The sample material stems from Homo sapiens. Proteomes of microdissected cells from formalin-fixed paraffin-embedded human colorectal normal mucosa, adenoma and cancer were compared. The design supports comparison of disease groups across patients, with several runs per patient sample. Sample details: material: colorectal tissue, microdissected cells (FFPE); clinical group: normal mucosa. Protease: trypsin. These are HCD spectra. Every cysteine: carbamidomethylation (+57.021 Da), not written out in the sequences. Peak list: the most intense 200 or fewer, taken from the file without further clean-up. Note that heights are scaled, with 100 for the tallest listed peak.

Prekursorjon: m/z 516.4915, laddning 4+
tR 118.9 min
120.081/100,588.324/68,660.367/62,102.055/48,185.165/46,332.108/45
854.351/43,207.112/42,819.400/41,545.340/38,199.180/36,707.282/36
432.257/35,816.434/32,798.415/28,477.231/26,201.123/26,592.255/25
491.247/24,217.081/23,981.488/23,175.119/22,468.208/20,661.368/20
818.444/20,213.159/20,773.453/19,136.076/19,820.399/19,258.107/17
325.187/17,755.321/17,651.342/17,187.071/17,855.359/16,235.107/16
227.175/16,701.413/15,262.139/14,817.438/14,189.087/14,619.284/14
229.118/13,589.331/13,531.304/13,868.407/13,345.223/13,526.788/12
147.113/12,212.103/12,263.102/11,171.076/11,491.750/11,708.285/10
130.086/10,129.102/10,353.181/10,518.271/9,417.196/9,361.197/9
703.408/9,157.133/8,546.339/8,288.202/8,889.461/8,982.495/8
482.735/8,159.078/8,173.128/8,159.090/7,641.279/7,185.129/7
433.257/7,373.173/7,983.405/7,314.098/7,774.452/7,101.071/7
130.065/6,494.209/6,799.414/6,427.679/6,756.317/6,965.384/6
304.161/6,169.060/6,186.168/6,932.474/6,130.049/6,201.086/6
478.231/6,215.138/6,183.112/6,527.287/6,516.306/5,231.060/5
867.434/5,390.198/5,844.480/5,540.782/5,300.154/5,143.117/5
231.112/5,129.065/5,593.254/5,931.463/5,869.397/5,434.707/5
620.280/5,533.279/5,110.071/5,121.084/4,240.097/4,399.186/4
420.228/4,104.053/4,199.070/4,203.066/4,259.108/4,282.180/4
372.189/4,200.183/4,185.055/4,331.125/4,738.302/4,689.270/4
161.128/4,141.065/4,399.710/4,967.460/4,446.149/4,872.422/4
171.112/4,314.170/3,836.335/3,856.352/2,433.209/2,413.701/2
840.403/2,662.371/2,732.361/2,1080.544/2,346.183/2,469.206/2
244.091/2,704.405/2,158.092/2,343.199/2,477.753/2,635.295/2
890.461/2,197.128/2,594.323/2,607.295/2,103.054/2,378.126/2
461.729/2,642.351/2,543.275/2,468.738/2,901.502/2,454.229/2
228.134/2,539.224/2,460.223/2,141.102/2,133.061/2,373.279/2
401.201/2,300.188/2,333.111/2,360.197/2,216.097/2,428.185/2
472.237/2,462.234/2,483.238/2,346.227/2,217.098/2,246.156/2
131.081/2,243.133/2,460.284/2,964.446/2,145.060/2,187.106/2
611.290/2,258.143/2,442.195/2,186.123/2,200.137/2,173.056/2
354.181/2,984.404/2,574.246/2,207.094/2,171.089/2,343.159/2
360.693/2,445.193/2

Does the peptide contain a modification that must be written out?
Nope.

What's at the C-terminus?
K, lysine.

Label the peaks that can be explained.
101.071 Q immonium, 102.055 E immonium, 110.071 H immonium, 120.081 F immonium, 121.084 F immonium isotope, 129.102 y1-H2O, 130.086 y1-NH3, 147.113 y1, 199.180 a2, 200.183 a2 isotope, 227.175 b2, 262.139 y2, 331.125 DSQ internal, 343.159 NVE internal, 360.693 b7(2+), 372.189 y3-H2O, 373.173 y3-NH3, 378.126 FDD internal, 390.198 y3, 427.679 y7(2+), 446.149 DDSQ internal, 477.231 y4, 478.231 y4 isotope, 482.735 b9-NH3(2+), 483.238 b9-NH3(2+) isotope, 491.247 b9(2+), 491.750 b9(2+) isotope, 540.782 b10(2+), 574.246 y5-H2O, 592.255 y5, 593.254 y5 isotope, 689.270 y6-H2O, 707.282 y6, 708.285 y6 isotope, 836.335 y7-H2O, 854.351 y7, 855.359 y7 isotope, 965.384 y8-H2O, 981.488 b9, 982.495 b9 isotope

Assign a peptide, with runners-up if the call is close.
  ILNNGHAFNVEFDDSQDK (confidence 0.99)
Another precursor seems to contribute: TDDIGGLWR (2+), giving 175.119 y1, 217.081 b2, 332.108 b3, 361.197 y2, 445.193 b4, 531.304 y4, 588.324 y5, 701.413 y6, 816.434 y7, 931.463 y8